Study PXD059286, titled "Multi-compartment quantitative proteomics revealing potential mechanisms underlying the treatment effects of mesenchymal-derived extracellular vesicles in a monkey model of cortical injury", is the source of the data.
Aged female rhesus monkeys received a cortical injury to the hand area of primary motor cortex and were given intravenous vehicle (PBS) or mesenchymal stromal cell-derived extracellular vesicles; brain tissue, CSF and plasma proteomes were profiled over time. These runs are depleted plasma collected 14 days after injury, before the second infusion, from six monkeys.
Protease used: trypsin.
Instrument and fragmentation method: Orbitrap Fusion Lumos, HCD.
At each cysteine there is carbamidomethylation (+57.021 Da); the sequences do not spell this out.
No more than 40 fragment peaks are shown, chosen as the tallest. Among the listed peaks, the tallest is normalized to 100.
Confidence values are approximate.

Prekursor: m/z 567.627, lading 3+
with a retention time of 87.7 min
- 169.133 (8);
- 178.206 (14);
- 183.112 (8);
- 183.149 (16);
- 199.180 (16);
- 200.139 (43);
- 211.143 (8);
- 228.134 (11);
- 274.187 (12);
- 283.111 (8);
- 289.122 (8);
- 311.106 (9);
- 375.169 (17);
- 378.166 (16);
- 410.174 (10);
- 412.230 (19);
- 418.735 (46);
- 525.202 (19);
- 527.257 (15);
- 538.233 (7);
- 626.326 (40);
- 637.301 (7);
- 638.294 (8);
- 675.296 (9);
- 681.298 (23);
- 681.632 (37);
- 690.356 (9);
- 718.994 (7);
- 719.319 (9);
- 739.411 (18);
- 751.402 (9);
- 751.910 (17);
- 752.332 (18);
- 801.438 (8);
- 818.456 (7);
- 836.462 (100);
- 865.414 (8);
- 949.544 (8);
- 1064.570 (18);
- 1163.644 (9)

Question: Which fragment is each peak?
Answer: 412.230 = y3, 527.257 = y4, 626.326 = y5, 739.411 = y6, 836.462 = y7, 418.735 = y7++, 949.544 = y8, 1064.570 = y9, 1163.644 = y10, 228.134 = b2, 375.169 = b3, 538.233 = b4, 637.301 = b5, 752.332 = b6, 865.414 = b7, 818.456 = y7-H2O, 200.139 = a2, 183.149 = internal IP-CO, 211.143 = internal IP, 283.111 = internal M[Oxidation]Y-CO, 311.106 = internal M[Oxidation]Y, 378.166 = internal YVD, 410.174 = internal M[Oxidation]YV, 525.202 = internal M[Oxidation]YVD, 690.356 = internal PIVDHQ

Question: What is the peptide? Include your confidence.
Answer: NLM[Oxidation]YVDIPIVDHQK
Match confidence: high

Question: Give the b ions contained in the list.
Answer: b2, b3, b4, b5, b6 and b7.

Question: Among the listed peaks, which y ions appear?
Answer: y3, y4, y5, y6, y7, y8, y9 and y10.

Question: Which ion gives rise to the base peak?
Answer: m/z 836.462: y7, the last 7 residues (PIVDHQK), charge 1+.

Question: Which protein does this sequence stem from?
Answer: Mannan-binding lectin serine protease 2 (MASP2, F6SW75), residues 584 to 597; it is shared, with other genes numbering 1.